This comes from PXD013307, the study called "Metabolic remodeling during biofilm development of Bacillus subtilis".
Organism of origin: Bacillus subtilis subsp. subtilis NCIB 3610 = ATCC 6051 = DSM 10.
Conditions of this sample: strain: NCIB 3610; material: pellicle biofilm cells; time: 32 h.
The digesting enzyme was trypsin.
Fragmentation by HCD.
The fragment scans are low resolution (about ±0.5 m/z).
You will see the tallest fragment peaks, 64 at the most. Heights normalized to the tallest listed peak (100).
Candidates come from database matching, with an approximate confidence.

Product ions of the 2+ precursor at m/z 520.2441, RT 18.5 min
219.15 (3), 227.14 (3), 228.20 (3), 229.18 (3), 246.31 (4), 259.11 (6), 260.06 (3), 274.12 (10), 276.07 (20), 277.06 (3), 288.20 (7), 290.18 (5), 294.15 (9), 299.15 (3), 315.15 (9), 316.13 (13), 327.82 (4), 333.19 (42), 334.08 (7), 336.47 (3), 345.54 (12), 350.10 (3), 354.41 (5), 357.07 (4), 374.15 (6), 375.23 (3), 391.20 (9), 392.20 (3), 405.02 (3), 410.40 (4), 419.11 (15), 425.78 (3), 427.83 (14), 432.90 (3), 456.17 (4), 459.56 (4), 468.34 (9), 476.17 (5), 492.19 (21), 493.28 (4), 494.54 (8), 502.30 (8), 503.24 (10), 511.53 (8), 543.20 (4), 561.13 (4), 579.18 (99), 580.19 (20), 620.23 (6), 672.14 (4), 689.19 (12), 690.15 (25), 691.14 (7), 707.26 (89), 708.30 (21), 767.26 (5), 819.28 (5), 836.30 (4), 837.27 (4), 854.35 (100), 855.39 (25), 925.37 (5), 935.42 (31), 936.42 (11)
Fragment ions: 315.15 is b3-H2O, 316.13 is b3-NH3, 333.19 is b3, 374.15 is y3-NH3, 391.20 is y3, 392.20 is y3 isotope, 427.83 is y7^2, 492.19 is y4, 493.28 is y4 isotope, 511.53 is prec-H2O^2, 561.13 is y5-H2O, 579.18 is y5, 580.19 is y5 isotope, 689.19 is y6-H2O, 707.26 is y6, 708.30 is y6 isotope, 836.30 is y7-H2O, 854.35 is y7, 855.39 is y7 isotope, 925.37 is y8
Peptide: NAFQSTTDR
Match confidence: high
Mods: none
Molecular formula: C42H66N14O17
Precursor error: +0.6 ppm
Explained intensity: 63%
Bond coverage: 6 of 8
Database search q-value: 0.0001
Source protein: N-acetyl-S-alkylcysteine sulfoxide monooxygenase (cmoJ, O34974)
Location: 329-337
Observed mass: 1038.474 Da
Order not shown by the fragments: T7-R9